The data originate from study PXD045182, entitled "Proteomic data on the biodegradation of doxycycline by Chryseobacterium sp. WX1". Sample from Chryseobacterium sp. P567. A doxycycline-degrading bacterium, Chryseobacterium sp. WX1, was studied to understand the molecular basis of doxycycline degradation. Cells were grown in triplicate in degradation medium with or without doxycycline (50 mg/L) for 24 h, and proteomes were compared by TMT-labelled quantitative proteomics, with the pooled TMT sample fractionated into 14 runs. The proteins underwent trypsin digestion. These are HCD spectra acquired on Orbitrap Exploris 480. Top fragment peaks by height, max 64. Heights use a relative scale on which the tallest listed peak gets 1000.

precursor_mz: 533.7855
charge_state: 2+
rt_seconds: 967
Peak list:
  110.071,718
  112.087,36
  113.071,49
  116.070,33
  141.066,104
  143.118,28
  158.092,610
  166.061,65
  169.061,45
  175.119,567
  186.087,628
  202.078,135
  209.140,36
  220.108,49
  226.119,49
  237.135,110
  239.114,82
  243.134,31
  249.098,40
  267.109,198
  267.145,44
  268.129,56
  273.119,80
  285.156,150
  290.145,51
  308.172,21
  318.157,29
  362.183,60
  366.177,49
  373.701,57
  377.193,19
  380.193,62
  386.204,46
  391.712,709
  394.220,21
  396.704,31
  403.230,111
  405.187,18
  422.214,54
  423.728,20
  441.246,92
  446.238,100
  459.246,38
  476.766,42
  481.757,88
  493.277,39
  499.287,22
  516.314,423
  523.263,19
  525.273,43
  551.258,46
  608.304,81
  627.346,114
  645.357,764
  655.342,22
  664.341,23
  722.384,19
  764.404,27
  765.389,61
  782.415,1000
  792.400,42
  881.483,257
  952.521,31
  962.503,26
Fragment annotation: [(175.12, "y(1) +R"), (290.15, "y(2) +D"), (403.23, "y(3) +L"), (516.31, "y(4) +L"), (645.36, "y(5) +E"), (782.42, "y(6) +H"), (391.71, "y(6)²⁺"), (881.48, "y(7) +V"), (441.25, "y(7)²⁺"), (952.52, "y(8) +A"), (476.77, "y(8)²⁺"), (186.09, "b(2) +NA"), (285.16, "b(3) +V"), (422.21, "b(4) +H"), (551.26, "b(5) +E"), (664.34, "b(6) +L"), (273.12, "y(2)-NH3"), (386.20, "y(3)-NH3"), (499.29, "y(4)-NH3"), (627.35, "y(5)-H2O"), (764.40, "y(6)-H2O"), (765.39, "y(6)-NH3"), (169.06, "b(2)-NH3"), (267.15, "b(3)-H2O"), (268.13, "b(3)-NH3"), (405.19, "b(4)-NH3"), (158.09, "a(2)"), (394.22, "a(4)"), (523.26, "a(5)"), (525.27, "precursor-NH3²⁺"), (209.14, "int(VH-CO)"), (237.14, "int(VH)"), (239.11, "int(HE-CO)"), (243.13, "int(EL)"), (249.10, "int(HE-H2O)"), (267.11, "int(HE)"), (308.17, "int(AVH)"), (362.18, "int(HEL-H2O)"), (366.18, "int(VHE)"), (380.19, "int(HEL)"), (493.28, "int(HELL)"), (110.07, "immonium H"), (112.09, "immonium R-NH3")]
Possible peptides:
1. NAVHELLDR - 99%
Modified residues: none
Theoretical neutral mass: 1065.5567 Da
Error: -0.2 ppm
Bonds covered: 8 of 8
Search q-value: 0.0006
Measured neutral mass: 1065.556 Da
Residues whose order the peaks leave open: none